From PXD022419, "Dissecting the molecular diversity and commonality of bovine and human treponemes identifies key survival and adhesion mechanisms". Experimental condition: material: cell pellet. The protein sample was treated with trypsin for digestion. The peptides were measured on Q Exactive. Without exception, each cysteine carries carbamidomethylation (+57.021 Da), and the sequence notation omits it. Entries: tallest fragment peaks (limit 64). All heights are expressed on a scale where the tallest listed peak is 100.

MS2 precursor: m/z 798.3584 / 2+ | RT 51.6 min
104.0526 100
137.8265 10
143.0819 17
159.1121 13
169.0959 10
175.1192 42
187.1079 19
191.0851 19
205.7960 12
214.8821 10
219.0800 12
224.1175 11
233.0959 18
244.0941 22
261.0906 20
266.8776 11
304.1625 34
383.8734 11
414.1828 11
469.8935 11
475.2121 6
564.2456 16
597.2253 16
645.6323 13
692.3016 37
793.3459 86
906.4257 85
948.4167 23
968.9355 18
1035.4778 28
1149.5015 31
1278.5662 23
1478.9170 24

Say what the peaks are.
  175.12 y1 +R
  304.16 y2 +E
  564.25 y4 +ME
  692.30 y5 +Q
  793.35 y6 +T
  906.43 y7 +L
  1035.48 y8 +E
  1278.57 y10 +EN
  187.11 b2 +VS
  169.10 b2-H2O
  159.11 a2
  191.09 int(SM-CO)
  219.08 int(SM)
  233.10 int(ME-CO)
  244.09 int(EN)
  261.09 int(ME)
  104.05 imm M

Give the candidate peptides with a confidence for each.
1) VSMENELTQMEER [99%]

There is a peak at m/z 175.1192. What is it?
The ion observed at m/z 175.1192 is y1. It represents the last residue (R), charge 1+.

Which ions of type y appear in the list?
y1, y2, y4, y5, y6, y7, y8 and y10.